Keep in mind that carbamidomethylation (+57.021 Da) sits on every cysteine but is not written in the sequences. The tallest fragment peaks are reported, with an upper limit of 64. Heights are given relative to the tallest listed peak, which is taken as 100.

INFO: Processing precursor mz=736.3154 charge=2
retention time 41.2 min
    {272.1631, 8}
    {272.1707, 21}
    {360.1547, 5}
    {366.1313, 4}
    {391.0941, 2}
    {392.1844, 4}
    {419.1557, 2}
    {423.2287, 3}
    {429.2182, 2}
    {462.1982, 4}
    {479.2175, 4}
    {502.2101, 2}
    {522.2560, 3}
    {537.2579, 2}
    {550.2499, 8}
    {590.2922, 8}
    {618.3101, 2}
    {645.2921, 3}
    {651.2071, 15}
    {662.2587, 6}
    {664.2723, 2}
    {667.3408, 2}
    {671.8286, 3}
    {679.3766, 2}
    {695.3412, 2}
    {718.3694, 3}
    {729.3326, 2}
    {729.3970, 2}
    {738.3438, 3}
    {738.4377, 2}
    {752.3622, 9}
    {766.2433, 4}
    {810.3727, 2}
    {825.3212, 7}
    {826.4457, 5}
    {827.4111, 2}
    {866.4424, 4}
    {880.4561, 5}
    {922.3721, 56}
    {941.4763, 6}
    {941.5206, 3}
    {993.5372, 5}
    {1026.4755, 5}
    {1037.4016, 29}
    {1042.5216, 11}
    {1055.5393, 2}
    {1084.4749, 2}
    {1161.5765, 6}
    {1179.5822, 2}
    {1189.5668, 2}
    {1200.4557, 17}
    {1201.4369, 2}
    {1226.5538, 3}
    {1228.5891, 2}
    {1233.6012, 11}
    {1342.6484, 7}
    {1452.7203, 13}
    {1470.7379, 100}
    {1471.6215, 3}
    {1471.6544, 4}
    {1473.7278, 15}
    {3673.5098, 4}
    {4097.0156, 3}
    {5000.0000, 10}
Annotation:
m/z 272.1707: y2
m/z 662.2587: y5
m/z 825.3212: y6
m/z 922.3721: y7
m/z 1037.4016: y8
m/z 272.1631: b3
m/z 550.2499: b5
m/z 810.3727: b7
m/z 1200.4557: b10
m/z 522.2560: a5
m/z 1471.6215: prec
m/z 391.0941: int. CDD
m/z 392.1844: int. LYD
m/z 651.2071: int. PYCDD
Interpretation: TGLYDPYCDDPR [99%]
Molecular formula: C63H90N16O23S | Monoisotopic mass: 1470.6085 Da | Error: +5.2 ppm | Share of listed intensity explained: 37% | Bond coverage: 6 of 11 | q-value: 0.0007 | Neutral mass: 1470.616 Da | Residues the ladder does not order: T1-L3, C8-D10, P11-R12

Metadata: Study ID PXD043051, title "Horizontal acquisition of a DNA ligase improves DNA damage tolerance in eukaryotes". Species: Adineta vaga. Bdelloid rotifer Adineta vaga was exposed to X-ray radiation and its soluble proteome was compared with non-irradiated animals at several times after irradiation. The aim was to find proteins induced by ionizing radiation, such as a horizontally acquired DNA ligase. Recorded for this sample: material: whole animal soluble protein extract. Cleavage enzyme: trypsin. Source instrument: timsTOF Pro.